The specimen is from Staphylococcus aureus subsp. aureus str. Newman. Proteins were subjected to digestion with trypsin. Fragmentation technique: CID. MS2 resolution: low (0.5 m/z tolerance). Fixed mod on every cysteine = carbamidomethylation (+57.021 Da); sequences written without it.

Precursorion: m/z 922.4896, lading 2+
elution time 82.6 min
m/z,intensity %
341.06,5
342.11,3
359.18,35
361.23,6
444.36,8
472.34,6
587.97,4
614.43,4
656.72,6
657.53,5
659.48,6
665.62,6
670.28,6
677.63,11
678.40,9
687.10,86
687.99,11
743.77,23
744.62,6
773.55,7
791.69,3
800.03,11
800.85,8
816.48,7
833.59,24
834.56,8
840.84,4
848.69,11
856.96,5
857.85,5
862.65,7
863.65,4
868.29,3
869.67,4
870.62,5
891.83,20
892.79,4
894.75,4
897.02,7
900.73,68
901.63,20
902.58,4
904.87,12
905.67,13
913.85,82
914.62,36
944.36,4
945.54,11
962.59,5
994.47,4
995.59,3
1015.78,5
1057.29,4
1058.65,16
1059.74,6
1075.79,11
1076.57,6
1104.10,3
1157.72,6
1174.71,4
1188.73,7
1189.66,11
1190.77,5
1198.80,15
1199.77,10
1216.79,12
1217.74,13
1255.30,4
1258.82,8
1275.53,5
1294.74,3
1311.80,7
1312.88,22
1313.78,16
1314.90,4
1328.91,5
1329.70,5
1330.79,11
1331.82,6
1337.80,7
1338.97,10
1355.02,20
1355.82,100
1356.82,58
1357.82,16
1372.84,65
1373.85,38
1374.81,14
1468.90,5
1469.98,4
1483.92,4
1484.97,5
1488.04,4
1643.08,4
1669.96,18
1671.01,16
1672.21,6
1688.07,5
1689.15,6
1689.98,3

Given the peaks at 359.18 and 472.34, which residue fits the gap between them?
The observed gap, 113.16, agrees with the residue mass of leucine or isoleucine (L/I), 113.08.

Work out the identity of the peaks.
359.18 -> b3+; 361.23 -> y3+; 444.36 -> a4+; 472.34 -> b4+; 587.97 -> y10++; 614.43 -> y5-NH3+; 687.10 -> y12++; 743.77 -> y13++; 800.03 -> y14++; 816.48 -> y7-NH3+; 833.59 -> y7+; 834.56 -> y7+ isotope; 913.85 -> precursor-H2O++; 945.54 -> y8-NH3+; 962.59 -> y8+; 994.47 -> b9-NH3+; 1058.65 -> y9-NH3+; 1059.74 -> y9-NH3+ isotope; 1075.79 -> y9+; 1157.72 -> y10-NH3+; 1174.71 -> y10+; 1258.82 -> y11-NH3+; 1355.82 -> y12-NH3+; 1356.82 -> y12-NH3+ isotope; 1372.84 -> y12+; 1373.85 -> y12+ isotope; 1468.90 -> y13-NH3+; 1469.98 -> y13-NH3+ isotope; 1483.92 -> b13+; 1669.96 -> b15+; 1671.01 -> b15+ isotope

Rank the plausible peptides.
MNLIPTVIETTNRGER - 99%

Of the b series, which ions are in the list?
b3, b4, b13 and b15.